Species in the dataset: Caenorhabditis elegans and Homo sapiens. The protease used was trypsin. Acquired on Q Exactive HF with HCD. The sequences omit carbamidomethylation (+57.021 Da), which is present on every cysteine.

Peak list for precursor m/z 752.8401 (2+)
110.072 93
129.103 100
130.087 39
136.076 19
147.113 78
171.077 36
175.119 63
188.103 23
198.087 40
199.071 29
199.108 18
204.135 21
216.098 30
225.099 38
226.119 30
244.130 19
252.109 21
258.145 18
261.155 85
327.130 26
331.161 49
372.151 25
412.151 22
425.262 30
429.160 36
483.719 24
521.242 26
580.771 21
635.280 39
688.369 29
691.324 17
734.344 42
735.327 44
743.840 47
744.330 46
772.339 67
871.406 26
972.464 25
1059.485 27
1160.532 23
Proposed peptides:
1. QSETSTVHNMENK (secure)
Modifications: none | Share of listed intensity explained: 66% | Bonds covered: 10 of 12 | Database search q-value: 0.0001 | Protein: HMG box domain-containing protein (penr-1, O16487) | Observed mass: 1503.666 Da | Residues whose order the peaks leave open: Q1-S2, M10-E11
Interpreted peaks: 110.07 = imm. H; 129.10 = y1-H2O; 130.09 = y1-NH3; 147.11 = y1; 188.10 = a2; 198.09 = b2-H2O; 199.07 = b2-NH3; 216.10 = b2; 244.13 = y2-NH3; 252.11 = int(HN); 261.16 = y2; 327.13 = b3-H2O; 429.16 = b4-NH3; 483.72 = b9-H2O(2+); 521.24 = y4; 580.77 = y10(2+); 635.28 = y5; 743.84 = parent-H2O(2+); 744.33 = parent-NH3(2+); 772.34 = y6; 871.41 = y7; 972.46 = y8; 1059.49 = y9; 1160.53 = y10